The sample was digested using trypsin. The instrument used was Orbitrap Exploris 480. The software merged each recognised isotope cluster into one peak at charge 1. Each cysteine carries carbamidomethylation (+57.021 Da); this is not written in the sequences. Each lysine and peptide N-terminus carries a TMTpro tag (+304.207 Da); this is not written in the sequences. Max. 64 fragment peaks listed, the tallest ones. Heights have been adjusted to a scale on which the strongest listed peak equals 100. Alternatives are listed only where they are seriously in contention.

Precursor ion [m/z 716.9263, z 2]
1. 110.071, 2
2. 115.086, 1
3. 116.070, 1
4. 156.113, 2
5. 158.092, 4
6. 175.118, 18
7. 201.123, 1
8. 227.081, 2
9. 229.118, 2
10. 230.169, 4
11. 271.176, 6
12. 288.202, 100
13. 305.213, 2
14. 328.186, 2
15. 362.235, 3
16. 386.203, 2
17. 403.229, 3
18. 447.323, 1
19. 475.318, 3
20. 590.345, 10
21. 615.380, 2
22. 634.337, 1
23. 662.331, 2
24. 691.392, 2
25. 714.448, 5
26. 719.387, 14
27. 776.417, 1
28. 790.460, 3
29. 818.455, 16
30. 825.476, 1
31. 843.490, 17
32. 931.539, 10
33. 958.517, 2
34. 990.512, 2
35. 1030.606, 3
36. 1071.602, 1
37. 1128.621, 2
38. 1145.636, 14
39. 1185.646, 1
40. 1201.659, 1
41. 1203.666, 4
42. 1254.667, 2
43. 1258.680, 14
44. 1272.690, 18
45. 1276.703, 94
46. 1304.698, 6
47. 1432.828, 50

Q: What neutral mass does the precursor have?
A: 1431.838 Da, which is the difference m/z − 1.00728 multiplied by 2.

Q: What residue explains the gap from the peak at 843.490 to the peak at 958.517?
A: A gap of 115.027 fits aspartate (D), residue mass 115.027.

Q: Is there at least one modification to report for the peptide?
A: No, nothing to report.

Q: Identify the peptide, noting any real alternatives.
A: GIDEVLVDLR
Probability: 0.90
Other candidates: none close

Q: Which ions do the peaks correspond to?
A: 175.118 y1+, 288.202 y2+, 403.229 y3+, 615.380 y5+, 714.448 y6+, 843.490 y7+, 958.517 y8+, 1071.602 y9+, 362.235 b1+, 475.318 b2+, 590.345 b3+, 719.387 b4+, 818.455 b5+, 931.539 b6+, 1030.606 b7+, 1145.636 b8+, 158.092 y1-NH3+, 271.176 y2-NH3+, 386.203 y3-NH3+, 825.476 y7-H2O+, 447.323 a2+, 691.392 a4+, 790.460 a5+, 1432.828 precursor+, 201.123 internal ID-CO, 229.118 internal ID, 328.186 internal LVD, 305.213 whole tag

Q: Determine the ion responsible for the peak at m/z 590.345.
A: The annotation at m/z 590.345 is b3+, which stands for the first 3 residues (GID), charge 1+.

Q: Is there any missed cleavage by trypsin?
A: Count: 0.